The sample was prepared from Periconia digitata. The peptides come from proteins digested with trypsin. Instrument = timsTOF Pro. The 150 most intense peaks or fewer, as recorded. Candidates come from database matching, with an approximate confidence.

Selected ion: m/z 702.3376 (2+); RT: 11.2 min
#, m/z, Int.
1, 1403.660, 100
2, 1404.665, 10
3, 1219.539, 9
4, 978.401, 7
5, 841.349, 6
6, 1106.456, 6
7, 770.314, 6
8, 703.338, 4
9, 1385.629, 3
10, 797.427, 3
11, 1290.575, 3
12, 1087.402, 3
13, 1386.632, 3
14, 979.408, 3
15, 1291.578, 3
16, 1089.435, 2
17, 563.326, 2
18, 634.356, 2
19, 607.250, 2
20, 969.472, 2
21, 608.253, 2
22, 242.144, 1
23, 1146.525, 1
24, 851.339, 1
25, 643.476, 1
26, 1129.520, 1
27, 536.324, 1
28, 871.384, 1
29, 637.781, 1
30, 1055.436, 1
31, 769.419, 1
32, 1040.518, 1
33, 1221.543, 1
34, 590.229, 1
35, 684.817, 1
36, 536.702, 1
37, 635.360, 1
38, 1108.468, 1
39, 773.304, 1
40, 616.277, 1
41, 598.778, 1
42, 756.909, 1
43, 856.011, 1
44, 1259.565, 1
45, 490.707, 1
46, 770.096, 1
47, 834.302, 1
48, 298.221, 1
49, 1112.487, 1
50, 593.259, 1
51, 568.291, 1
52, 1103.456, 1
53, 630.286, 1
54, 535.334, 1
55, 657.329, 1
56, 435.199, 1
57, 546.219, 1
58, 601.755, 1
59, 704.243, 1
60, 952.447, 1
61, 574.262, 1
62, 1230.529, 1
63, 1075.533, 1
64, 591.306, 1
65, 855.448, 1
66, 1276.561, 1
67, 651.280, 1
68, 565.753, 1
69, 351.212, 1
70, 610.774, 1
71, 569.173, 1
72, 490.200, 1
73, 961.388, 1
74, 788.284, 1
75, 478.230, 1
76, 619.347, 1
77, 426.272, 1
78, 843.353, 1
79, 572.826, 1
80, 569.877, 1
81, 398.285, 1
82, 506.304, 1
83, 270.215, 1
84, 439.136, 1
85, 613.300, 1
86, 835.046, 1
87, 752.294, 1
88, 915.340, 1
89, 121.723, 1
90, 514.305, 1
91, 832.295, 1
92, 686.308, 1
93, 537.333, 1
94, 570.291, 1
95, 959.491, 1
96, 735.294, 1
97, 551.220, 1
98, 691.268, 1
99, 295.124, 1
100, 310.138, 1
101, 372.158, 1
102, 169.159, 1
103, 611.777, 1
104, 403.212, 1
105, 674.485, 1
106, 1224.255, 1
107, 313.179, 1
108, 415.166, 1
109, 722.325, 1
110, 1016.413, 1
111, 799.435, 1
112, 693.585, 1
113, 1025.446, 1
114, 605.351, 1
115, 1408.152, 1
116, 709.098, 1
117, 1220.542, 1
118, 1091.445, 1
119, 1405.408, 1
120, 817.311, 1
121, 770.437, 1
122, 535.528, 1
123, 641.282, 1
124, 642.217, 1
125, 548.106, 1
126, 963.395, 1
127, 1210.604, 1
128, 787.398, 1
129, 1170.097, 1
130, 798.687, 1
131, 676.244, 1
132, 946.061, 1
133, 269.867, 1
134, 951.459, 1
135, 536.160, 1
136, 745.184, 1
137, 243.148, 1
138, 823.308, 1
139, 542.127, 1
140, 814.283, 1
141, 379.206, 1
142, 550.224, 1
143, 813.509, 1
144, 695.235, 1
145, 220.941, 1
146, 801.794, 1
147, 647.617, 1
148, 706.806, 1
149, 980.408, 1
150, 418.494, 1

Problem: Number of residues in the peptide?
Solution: Peptide length = 12 residues.

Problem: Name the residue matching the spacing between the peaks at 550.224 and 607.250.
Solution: The gap amounts to 57.026; the matching residue is glycine (G) at residue mass 57.021.

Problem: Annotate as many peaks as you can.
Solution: 270.22 -> a3 | 379.21 -> IQH internal | 426.27 -> b4 | 435.20 -> y3 | 535.33 -> a5 | 550.22 -> y4 | 563.33 -> b5 | 590.23 -> y5-NH3 | 601.76 -> y10-NH3++ | 607.25 -> y5 | 608.25 -> y5 isotope | 634.36 -> b6 | 635.36 -> b6 isotope | 752.29 -> y6-H2O | 770.31 -> y6 | 797.43 -> b7 | 841.35 -> y7 | 951.46 -> b9-H2O | 952.45 -> b9-NH3 | 961.39 -> y8-NH3 | 969.47 -> b9 | 978.40 -> y8 | 979.41 -> y8 isotope | 980.41 -> y8 2nd isotope | 1089.44 -> y9-NH3 | 1106.46 -> y9 | 1112.49 -> b10-NH3 | 1129.52 -> b10 | 1219.54 -> y10 | 1220.54 -> y10 isotope | 1290.58 -> y11 | 1291.58 -> y11 isotope | 1403.66 -> prec | 1404.67 -> prec isotope

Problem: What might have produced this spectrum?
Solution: LAIQHAYGDC[+57.0215]QK
Certainty: 0.99